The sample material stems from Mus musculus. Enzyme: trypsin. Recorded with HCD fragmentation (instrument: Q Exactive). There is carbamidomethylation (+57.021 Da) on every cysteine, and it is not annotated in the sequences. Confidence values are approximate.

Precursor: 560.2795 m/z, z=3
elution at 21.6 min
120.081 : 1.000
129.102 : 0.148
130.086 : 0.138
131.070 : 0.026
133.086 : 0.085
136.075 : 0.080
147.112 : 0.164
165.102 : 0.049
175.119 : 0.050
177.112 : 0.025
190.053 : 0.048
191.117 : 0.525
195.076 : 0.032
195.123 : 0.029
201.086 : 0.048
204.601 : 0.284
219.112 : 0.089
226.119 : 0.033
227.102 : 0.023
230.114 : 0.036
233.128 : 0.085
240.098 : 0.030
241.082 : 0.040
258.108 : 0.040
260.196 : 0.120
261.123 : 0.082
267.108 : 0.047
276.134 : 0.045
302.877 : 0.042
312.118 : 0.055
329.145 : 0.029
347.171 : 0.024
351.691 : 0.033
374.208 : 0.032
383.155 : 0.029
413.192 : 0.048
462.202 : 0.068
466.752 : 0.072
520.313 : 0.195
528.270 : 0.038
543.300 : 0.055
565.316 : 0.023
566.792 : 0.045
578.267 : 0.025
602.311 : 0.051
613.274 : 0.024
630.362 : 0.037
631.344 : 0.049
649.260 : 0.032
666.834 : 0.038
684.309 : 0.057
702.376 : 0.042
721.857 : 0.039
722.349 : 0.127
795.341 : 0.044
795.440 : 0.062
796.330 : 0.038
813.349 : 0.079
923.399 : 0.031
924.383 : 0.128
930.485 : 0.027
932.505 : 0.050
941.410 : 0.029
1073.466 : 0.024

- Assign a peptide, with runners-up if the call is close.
  AFQEAAEHFQPYIK
Chance of being right: 99%

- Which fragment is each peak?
  Imm-F (120.081), y1-H2O+ (129.102), y1-NH3+ (130.086), Imm-Y (136.075), y1+ (147.112), a2+ (191.117), internal-EA (201.086), b2+ (219.112), internal-QP (226.119), internal-QE-CO (230.114), internal-PY-CO (233.128), internal-QE-H2O (240.098), internal-QE (258.108), y2+ (260.196), internal-PY (261.123), internal-EH (267.108), internal-FQ (276.134), internal-QEA (329.145), b3+ (347.171), internal-PYI (374.208), internal-HFQ (413.192), y7++ (466.752), y4+ (520.313), y9++ (566.792), y10++ (602.311), y5-NH3+ (631.344), y11++ (666.834), y12-H2O++ (721.857), y12-NH3++ (722.349), y6+ (795.440), y7+ (932.505)

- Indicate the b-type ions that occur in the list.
  b2 and b3.

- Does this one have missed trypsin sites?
  None.

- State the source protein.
  Calsequestrin-2 (Casq2, O09161), residues 181 to 194.

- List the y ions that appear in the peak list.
  y1, y2, y4, y6, y7, y9, y10 and y11.